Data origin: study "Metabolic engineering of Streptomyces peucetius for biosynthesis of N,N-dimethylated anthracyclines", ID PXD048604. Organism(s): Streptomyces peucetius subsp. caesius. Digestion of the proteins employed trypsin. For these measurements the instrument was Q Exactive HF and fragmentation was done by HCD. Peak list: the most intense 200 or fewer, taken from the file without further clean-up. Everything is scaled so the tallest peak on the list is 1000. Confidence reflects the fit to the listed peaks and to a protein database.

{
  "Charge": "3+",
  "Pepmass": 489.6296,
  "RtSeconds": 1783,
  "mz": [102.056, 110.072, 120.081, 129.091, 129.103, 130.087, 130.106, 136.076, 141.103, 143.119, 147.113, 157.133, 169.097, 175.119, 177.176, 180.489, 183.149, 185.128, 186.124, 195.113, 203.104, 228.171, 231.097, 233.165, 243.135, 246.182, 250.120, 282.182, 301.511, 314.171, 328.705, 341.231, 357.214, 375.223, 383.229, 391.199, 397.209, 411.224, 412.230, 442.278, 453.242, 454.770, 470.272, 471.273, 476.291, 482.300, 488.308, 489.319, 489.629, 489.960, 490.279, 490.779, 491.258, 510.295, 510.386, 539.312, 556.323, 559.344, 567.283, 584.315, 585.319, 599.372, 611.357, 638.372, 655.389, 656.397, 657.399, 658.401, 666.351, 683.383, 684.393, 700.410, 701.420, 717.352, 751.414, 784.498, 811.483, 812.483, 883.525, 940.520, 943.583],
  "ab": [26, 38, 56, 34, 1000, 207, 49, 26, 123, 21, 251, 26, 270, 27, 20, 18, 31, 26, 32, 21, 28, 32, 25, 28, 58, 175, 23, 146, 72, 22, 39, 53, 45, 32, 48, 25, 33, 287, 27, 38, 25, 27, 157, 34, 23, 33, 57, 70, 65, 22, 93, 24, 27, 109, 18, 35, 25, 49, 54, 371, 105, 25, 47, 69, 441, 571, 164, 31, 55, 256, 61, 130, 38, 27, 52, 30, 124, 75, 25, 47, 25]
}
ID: RALENVKPALEVK
ID confidence: 99%
Formula: C65H115N19O19
Theoretical neutral mass: 1465.8617 Da
Mass error: +3.6 ppm
Intensity explained: 80%
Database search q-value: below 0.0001
Order not shown by the fragments: R1-L3, A9-L10
Peak annotations:
ion	m/z
y1-18	129.103
y6	656.397
a6	655.389
b5	584.315
int PALE	411.224
int PA	169.097
b6	683.383
y1	147.113
y1-17	130.087
y2	246.182
y6 isotope	657.399
b4	470.272
int PAL	282.182
b7	811.483
int PA-28	141.103
int PALEV	510.295
b5 isotope	585.319
b7 isotope	812.483
prec^3+	489.629
int LE	243.135
b6-17	666.351
b5-17	567.283
b3	341.231
y1-18 isotope	130.106
y5	559.344
b11^2+	611.357
y3-18	357.214
y6^2+	328.705
y8^2+	442.278
b4 isotope	471.273
y2-18	228.171
y3	375.223
y6 2nd isotope	658.401
y7	784.498
int PALE isotope	412.230
b8^2+	454.770
int AL-28	157.133
int AL	185.128
imm E	102.056
b4-17	453.242
a5	556.323
int ALE	314.171
prec^3+ isotope	489.960